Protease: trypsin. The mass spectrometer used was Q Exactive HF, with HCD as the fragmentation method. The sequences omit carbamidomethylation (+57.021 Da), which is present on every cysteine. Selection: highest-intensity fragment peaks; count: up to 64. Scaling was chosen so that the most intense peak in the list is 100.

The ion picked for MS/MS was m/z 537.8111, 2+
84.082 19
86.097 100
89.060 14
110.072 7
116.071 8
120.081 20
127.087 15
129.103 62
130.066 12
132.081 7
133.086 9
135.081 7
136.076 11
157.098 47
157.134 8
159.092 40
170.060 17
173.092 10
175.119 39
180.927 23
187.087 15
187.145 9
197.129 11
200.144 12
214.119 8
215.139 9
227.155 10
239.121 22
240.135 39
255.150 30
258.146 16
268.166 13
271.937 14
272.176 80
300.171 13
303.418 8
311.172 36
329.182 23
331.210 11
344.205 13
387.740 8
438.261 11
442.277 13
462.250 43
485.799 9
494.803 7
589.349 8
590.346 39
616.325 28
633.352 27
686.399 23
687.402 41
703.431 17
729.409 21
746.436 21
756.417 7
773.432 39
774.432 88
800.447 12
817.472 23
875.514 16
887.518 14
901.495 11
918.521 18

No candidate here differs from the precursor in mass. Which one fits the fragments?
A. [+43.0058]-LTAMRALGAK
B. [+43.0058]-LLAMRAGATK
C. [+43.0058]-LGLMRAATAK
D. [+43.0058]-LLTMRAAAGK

Option A: [+43.0058]-LTAMRALGAK. Count the b and y ions that match: 8 for A, 3 for B, 4 for C and 4 for D.

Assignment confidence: highly likely, 90%
Peak identities: 746.436 is y7, 817.472 is y8, 918.521 is y9, 157.098 is b1, 258.146 is b2, 329.182 is b3, 616.325 is b5, 800.447 is b7, 729.409 is y7-NH3, 901.495 is y9-NH3, 240.135 is b2-H2O, 311.172 is b3-H2O, 129.103 is a1, 84.082 is imm(K-NH3), 86.097 is imm(L/I)